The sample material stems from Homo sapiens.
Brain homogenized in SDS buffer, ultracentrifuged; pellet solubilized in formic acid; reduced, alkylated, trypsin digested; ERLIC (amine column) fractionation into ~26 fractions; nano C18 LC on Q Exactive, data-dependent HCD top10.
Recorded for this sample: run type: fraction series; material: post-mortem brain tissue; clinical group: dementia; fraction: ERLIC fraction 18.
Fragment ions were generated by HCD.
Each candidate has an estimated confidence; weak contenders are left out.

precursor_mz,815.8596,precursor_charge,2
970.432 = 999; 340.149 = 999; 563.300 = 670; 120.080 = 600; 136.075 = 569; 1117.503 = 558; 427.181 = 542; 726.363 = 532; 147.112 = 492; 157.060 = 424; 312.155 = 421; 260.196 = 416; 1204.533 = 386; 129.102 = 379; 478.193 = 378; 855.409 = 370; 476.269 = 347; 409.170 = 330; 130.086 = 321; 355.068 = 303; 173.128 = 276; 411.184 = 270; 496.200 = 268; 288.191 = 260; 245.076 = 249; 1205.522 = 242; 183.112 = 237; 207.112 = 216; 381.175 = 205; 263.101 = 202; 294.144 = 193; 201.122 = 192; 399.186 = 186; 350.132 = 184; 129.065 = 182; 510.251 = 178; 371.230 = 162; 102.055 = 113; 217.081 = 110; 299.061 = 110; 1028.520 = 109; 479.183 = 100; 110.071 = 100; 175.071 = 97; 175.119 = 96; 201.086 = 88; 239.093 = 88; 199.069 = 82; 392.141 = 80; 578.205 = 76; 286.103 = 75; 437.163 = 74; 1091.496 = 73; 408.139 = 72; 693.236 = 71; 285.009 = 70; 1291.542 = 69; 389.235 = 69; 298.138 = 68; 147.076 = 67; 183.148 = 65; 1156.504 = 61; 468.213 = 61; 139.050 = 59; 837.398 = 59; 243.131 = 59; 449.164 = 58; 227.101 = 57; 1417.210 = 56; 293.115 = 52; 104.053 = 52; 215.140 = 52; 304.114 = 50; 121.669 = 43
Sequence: (pyro)-QDLSSFDEYSSELK
Estimated confidence: 99%
Formula: C71H103N15O29 | Precursor mass error: +0.0 ppm | Share of listed intensity explained: 75% | Backbone bonds with an ion: 11 of 13 | From protein: V-type proton ATPase subunit H (ATP6V1H, Q9UI12) | Residues: 347-360 | Taxon: Homo sapiens
Explained peaks: 102.055 (immonium E), 120.080 (immonium F), 129.102 (y1-H2O), 130.086 (y1-NH3), 136.075 (immonium Y), 147.076 (internal SS-CO), 147.112 (y1), 157.060 (internal SS-H2O), 173.128 (internal LS-CO), 175.071 (internal SS), 183.112 (internal LS-H2O), 199.069 (a2), 201.122 (internal LS), 215.140 (internal EL-CO), 217.081 (internal SE), 243.131 (internal EL), 245.076 (internal DE), 260.196 (y2), 263.101 (internal FD), 286.103 (internal SSE-H2O), 293.115 (internal EY), 304.114 (internal SSE), 312.155 (a3), 340.149 (b3), 350.132 (internal SFD), 371.230 (y3-H2O), 389.235 (y3), 392.141 (internal FDE), 399.186 (a4), 408.139 (internal DEY), 409.170 (b4-H2O), 427.181 (b4), 437.163 (internal SSFD), 476.269 (y4), 496.200 (b5-H2O), 563.300 (y5), 726.363 (y6), 837.398 (y7-H2O), 855.409 (y7), 970.432 (y8), 1117.503 (y9), 1204.533 (y10)